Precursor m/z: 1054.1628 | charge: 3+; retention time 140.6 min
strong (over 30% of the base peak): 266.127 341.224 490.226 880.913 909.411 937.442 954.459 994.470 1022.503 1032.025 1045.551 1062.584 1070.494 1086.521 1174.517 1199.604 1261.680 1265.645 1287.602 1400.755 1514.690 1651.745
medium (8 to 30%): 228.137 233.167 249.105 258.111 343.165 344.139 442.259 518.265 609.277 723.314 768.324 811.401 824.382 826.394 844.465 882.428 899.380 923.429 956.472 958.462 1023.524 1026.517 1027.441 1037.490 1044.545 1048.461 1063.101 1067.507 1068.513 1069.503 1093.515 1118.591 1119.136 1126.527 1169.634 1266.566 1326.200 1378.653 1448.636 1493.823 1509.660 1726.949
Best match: HQDEVNWIAGDIMHNLIFQMYDEGER 90%
Mods: none | Chemical formula: C138H202N38O44S2 | Precursor mass error: +15.4 ppm | From protein: Structural maintenance of chromosomes flexible hinge domain-containing protein 1 (SMCHD1, A6NHR9) | Taxon: Homo sapiens | Measured neutral mass: 3159.467 Da
Labelled peaks:
490.23 → y4+
768.32 → y6+
1027.44 → y8+
1514.69 → y12+
1651.75 → y13+
826.39 → y13++
1126.53 → y19++
266.13 → b2+
609.28 → b5+
723.31 → b6+
1093.52 → b9+
1378.65 → b12+
1509.66 → b13+
880.91 → b15++
937.44 → b16++
1067.51 → b18++
1048.46 → parent-NH3+++
343.17 → internal EVN

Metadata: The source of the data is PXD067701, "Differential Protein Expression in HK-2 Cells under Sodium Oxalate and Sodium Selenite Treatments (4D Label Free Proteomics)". In terms of species, the sample is from Homo sapiens. Sample details: strain: HK-2; material: cells. Cleavage enzyme: trypsin. The measurements used Q Exactive as the mass spectrometer and HCD for fragmentation.